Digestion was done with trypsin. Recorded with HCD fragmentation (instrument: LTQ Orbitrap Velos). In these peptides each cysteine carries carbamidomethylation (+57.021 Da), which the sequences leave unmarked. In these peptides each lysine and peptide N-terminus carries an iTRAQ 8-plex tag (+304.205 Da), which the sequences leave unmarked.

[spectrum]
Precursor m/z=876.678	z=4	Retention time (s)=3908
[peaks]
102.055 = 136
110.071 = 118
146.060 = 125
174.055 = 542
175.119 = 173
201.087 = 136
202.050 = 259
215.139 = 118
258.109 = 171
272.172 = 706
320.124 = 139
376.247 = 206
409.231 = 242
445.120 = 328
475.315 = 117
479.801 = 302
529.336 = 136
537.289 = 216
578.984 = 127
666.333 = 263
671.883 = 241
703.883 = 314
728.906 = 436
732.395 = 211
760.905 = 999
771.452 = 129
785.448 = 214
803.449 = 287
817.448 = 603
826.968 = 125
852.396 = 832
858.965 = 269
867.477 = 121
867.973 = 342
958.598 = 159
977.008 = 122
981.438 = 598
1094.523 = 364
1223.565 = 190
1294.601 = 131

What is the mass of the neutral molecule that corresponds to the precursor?
3502.683 Da, calculated as (m/z − 1.00728) × 4.

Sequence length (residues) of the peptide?
Peptide length = 28 residues.

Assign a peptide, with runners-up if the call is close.
AVIRVDVSM(+15.99)DGGLTW(+31.99)QEAELEGEEQHPR
Estimated probability: 90%
Alternatives: none

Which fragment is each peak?
y1+ +R (175.119) | y2+ +P (272.172) | y3+ +H (409.231) | y4+ +Q (537.289) | y5+ +E (666.333) | y7+ +GE (852.396) | y8+ +E (981.438) | y9+ +L (1094.523) | y10+ +E (1223.565) | y11+ +A (1294.601) | b1+ +A (376.247) | b2+ +V (475.315) | b6+ (958.598) | b6++ (479.801) | b7++ +V (529.336) | b10++ +SM(+15.99)D (703.883) | b11++ +G (732.395) | b12++ +G (760.905) | b13++ +L (817.448) | b14++ +T (867.973) | b15++ +W(+31.99) (977.008) | b14-H2O++ (858.965) | int(EA) (201.087) | int(LT) (215.139) | int(QE) (258.109) | int(TW(+31.99)) (320.124) | E immonium (102.055) | H immonium (110.071)

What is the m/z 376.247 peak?
You are looking at b1+ at m/z 376.247, which corresponds to the first residue (A), charge 1+.